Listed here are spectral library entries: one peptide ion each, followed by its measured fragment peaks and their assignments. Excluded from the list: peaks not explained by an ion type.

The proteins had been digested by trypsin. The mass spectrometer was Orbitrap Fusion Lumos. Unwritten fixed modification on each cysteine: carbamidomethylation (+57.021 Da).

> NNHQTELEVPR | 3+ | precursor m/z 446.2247
102.055,223 immonium E; 110.071,193 immonium H; 136.589,39 y2++; 158.092,43 y1-NH3; 175.119,346 y1; 197.128,59 int. VP;
215.138,54 int. EL-CO; 243.134,82 int. EL; 252.108,57 int. NH; 255.144,367 y2-NH3; 266.124,58 int. HQ; 272.170,568 y2;
348.143,47 b3-H2O; 349.125,71 b3-NH3; 366.150,100 b3; 371.240,565 y3; 482.270,202 y4-H2O; 494.209,155 b4;
500.281,999 y4; 577.249,92 b5-H2O; 578.236,55 b5-NH3; 595.259,133 b5; 613.364,613 y5; 706.291,57 b6-H2O;
724.292,211 b6; 742.406,60 y6
Match confidence: confident, 99%

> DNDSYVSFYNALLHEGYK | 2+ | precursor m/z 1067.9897
110.071,69 immonium H; 120.080,60 immonium F; 129.102,58 y1-H2O; 136.075,280 immonium Y; 147.112,90 y1; 185.054,70 int. DS-H2O;
202.081,65 a2; 203.065,58 int. DS; 212.066,57 b2-H2O; 223.107,103 int. SY-CO; 230.077,406 b2; 251.102,105 int. SY;
251.149,62 int. LH; 267.108,112 int. HE; 299.169,56 int. NAL; 317.107,69 a3; 327.092,87 b3-H2O; 328.078,123 b3-NH3;
345.103,411 b3; 348.118,155 int. DSY-H2O; 349.151,57 int. YNA; 366.129,58 int. DSY; 367.196,214 y3; 414.124,604 b4-H2O;
415.108,213 b4-NH3; 432.134,361 b4; 478.227,76 y4-H2O; 487.192,70 int. HEGY; 496.239,310 y4; 567.205,116 a5;
577.184,356 b5-H2O; 595.197,141 b5; 615.287,96 y5-H2O; 633.298,999 y5; 746.382,477 y6; 859.459,254 y7;
930.502,242 y8; 1044.541,433 y9; 1207.607,500 y10; 1354.664,318 y11; 1424.680,77 y12-NH3; 1441.708,924 y12;
1540.774,299 y13
Match confidence: confident, 99%